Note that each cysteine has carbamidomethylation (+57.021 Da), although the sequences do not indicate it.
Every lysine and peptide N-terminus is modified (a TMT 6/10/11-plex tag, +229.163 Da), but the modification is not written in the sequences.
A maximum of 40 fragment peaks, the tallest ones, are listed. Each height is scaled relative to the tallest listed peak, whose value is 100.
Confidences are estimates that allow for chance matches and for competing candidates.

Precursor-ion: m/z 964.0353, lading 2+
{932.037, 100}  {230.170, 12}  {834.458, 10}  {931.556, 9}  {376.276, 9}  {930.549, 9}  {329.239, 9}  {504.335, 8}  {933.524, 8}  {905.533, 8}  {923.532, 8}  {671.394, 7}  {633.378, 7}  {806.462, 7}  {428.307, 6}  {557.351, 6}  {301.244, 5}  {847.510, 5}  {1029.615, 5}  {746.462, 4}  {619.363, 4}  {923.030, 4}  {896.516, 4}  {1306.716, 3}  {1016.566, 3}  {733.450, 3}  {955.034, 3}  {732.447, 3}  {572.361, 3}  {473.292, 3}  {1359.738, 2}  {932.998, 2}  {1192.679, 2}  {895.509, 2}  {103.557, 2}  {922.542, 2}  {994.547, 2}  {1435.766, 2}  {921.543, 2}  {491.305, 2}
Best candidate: VVENYVM(+15.99)TIEGAK (confidence 0.99)
Molecular formula: C80[13C]8H145N17[15N]2O26S | Monoisotopic mass: 1926.0538 Da | Share of listed intensity explained: 85%
Annotated peaks:
| m/z | ion |
|---|---|
| 230.170 | tag ion |
| 301.244 | a1 |
| 329.239 | b1 |
| 376.276 | y1 |
| 428.307 | b2 |
| 504.335 | y3 |
| 557.351 | b3 |
| 633.378 | y4 |
| 671.394 | b4 |
| 746.462 | y5 |
| 806.462 | a5 |
| 834.458 | b5 |
| 847.510 | y6 |
| 905.533 | a6 |
| 930.549 | y7-CH4SO |
| 931.556 | y7-CH4SO isotope |
| 932.037 | parent-CH4SO++ |
| 933.524 | b6 |
| 955.034 | parent-H2O++ |
| 994.547 | y7 |
| 1016.566 | b7-CH4SO |
| 1029.615 | y8-CH4SO |
| 1192.679 | y9-CH4SO |
| 1306.716 | y10-CH4SO |
| 1359.738 | b10-CH4SO |
| 1435.766 | y11-CH4SO |

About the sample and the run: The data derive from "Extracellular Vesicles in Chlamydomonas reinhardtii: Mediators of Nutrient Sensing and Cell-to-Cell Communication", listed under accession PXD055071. The sample was prepared from Chlamydomonas reinhardtii. Recorded for this sample: material: extracellular vesicles from culture medium. Digestion: trypsin. The spectra come from Orbitrap Fusion, and fragmentation was by HCD.